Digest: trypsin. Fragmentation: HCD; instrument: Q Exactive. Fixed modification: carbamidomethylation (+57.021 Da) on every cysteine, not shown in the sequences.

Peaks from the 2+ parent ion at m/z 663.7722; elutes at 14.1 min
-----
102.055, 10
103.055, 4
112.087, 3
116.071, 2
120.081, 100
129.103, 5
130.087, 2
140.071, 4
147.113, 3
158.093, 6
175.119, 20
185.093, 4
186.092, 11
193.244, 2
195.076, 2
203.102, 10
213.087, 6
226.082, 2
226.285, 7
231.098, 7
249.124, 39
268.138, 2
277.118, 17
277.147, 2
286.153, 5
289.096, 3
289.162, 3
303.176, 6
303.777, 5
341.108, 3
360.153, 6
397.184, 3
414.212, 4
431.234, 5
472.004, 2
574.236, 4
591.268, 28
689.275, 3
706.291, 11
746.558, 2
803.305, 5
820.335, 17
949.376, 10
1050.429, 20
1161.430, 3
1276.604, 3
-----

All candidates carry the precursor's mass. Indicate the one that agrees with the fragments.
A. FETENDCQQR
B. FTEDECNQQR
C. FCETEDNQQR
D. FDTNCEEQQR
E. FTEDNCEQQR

FETENDCQQR (A). b and y ions with a match: 9 for A, 5 for B, 3 for C, 3 for D and 5 for E.

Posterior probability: 0.99
Fragment ions: 102.055 (immonium E), 112.087 (immonium R-17), 120.081 (immonium F), 158.093 (y1-17), 175.119 (y1), 203.102 (ET-28 internal), 213.087 (ET-18 internal), 231.098 (ET internal), 249.124 (a2), 277.118 (b2), 286.153 (y2-17), 289.096 (CQ internal), 303.176 (y2), 360.153 (b3-18), 414.212 (y3-17), 431.234 (y3), 574.236 (y4-17), 591.268 (y4), 689.275 (y5-17), 706.291 (y5), 803.305 (y6-17), 820.335 (y6), 949.376 (y7), 1050.429 (y8)